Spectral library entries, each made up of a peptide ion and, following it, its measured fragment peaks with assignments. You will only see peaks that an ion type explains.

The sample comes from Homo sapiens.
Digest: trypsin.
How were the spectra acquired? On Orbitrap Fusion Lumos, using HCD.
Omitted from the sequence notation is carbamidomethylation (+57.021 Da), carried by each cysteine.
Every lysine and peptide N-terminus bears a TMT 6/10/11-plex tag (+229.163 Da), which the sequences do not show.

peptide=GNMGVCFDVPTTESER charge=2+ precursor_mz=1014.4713
175.118=40 = y1
230.169=39 = tag ion
287.189=13 = b1
373.240=12 = a2
391.191=21 = y3
401.233=24 = b2
504.278=16 = a3
532.277=17 = b3
589.295=29 = b4
660.372=22 = a5
688.363=27 = b5
802.349=10 = y7-NH3
819.382=42 = y7
918.449=76 = y8
1033.471=11 = y9
1093.461=11 = b8-NH3
1110.487=100 = b8
1209.547=21 = b9
1340.586=11 = y11
Estimated confidence: secure, 99%

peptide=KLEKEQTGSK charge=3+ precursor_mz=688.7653
230.169=100 = tag ion
376.278=18 = y1
463.308=11 = y2
520.329=15 = y3
587.429=19 = b1
618.372=15 = y7²⁺
621.377=22 = y4
658.430=13 = b5²⁺
682.760=17 = precursor-H2O³⁺
722.459=17 = b6²⁺
739.438=15 = y9²⁺
749.429=8 = y5
801.500=11 = b8²⁺
829.550=16 = b3
Estimated confidence: secure, 99%